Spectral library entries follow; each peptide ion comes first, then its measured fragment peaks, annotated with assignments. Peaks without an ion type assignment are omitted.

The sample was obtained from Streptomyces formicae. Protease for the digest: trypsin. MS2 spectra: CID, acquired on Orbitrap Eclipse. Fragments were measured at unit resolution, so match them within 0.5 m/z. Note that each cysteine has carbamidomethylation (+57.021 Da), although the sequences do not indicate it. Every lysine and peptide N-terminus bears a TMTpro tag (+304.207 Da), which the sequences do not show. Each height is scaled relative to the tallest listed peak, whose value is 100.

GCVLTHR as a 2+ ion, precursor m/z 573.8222
* 175.06 | 18 (y1)
* 413.19 | 11 (y3)
* 486.80 | 8 (b6²⁺)
* 526.23 | 13 (y4)
* 564.75 | 100 (precursor-H2O²⁺)
* 621.36 | 11 (b3)
* 734.56 | 11 (b4)
* 835.40 | 31 (b5)
* 944.57 | 11 (a6)
* 954.50 | 18 (b6-H2O)
* 972.53 | 56 (b6)
* 973.54 | 10 (b6 isotope)
Confidence: 0.95

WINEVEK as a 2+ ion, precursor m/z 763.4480
* 451.35 | 63 (y1)
* 463.27 | 26 (a1)
* 491.28 | 81 (b1)
* 580.35 | 67 (y2)
* 604.35 | 54 (b2)
* 679.43 | 46 (y3)
* 718.37 | 27 (b3)
* 754.43 | 40 (precursor-H2O²⁺)
* 808.45 | 24 (y4)
* 847.52 | 52 (b4)
* 922.50 | 96 (y5)
* 946.53 | 51 (b5)
* 1035.55 | 100 (y6)
* 1036.54 | 16 (y6 isotope)
* 1075.56 | 78 (b6)
Confidence: 0.99

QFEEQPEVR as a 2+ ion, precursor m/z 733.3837
* 274.16 | 58 (y2)
* 433.23 | 39 (b1)
* 483.17 | 34 (y4-NH3)
* 500.27 | 28 (y4)
* 611.33 | 29 (y5-NH3)
* 628.36 | 100 (y5)
* 709.46 | 41 (b3)
* 724.29 | 28 (precursor-H2O²⁺)
* 757.43 | 50 (y6)
* 838.41 | 80 (b4)
* 966.46 | 99 (b5)
* 1033.49 | 60 (y8)
* 1192.61 | 99 (b7)
* 1291.65 | 35 (b8)
* 1292.66 | 24 (b8 isotope)
Confidence: 0.99